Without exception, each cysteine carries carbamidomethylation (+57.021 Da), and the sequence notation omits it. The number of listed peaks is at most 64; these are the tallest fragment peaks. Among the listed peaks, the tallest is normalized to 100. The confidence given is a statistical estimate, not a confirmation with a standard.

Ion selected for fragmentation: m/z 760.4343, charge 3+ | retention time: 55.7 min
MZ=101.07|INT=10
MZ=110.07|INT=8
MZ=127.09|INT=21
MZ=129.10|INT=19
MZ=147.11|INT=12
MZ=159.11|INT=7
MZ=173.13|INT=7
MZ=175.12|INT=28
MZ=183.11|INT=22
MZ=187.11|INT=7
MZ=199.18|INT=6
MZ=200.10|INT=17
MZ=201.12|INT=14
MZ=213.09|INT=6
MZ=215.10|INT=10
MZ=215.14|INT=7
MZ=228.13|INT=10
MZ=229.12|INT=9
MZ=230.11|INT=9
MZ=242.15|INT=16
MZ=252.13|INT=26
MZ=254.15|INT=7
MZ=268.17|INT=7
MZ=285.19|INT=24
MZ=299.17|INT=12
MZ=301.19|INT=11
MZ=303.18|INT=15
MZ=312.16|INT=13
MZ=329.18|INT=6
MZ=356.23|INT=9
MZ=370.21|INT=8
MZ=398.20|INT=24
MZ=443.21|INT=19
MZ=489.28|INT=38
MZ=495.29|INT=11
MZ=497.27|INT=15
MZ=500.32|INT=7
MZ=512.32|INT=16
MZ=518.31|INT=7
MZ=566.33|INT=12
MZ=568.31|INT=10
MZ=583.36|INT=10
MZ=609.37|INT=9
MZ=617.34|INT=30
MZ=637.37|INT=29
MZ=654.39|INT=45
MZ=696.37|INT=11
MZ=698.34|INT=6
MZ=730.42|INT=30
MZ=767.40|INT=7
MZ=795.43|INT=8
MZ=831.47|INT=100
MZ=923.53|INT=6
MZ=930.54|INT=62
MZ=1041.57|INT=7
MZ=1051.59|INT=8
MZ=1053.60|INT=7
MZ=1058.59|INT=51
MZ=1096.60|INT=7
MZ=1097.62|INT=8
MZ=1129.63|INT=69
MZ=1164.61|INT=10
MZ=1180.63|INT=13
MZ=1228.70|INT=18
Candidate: [Carbamyl]-LKAGVAAPATQVAQVTLQSVQR, 99%
Modified residues: carbamylation on the N-terminus
Calculated monoisotopic mass: 2278.2757 Da
Mass error: +2.3 ppm
Backbone bonds with an ion: 16 of 21
From protein: Plectin (PLEC, Q15149)
Location: 629-650
Organism: Homo sapiens
Neutral mass: 2278.281 Da
Stretches of unproven order: L1-K2, G4-V5, P8-T10, S19-V20
Ion assignments:
  175.12 y1
  303.18 y2
  489.28 y4
  617.34 y5
  730.42 y6
  831.47 y7
  930.54 y8
  1058.59 y9
  1129.63 y10
  1228.70 y11
  285.19 b2
  356.23 b3
  512.32 b5
  583.36 b6
  654.39 b7
  923.53 b10
  1051.59 b11
  1041.57 y9-NH3
  1053.60 y21-NH3^2
  268.17 b2-NH3
  495.29 b5-NH3
  566.33 b6-NH3
  637.37 b7-NH3
  129.10 a1
  159.11 int(SV-CO)
  173.13 int(VT-CO)
  183.11 int(VT-H2O)
  187.11 int(SV)
  200.10 int(AQ)
  201.12 int(VT)
  215.14 int(TL)
  228.13 int(QV)
  230.11 int(TQ)
  242.15 int(LQ)
  299.17 int(QVA)
  329.18 int(TQV)
  398.20 int(PATQ)
  497.27 int(PATQV)
  568.31 int(PATQVA)
  101.07 immonium Q

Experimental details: Source species: Homo sapiens. Sample details: clinical group: histologically normal; time: adult; material: CD4+ T cells; extract: SDS-PAGE gel protein fractionation; method: gel fractionation, LTQ Orbitrap Velos; fraction: 40. Digested with trypsin. Fragmentation was carried out by HCD.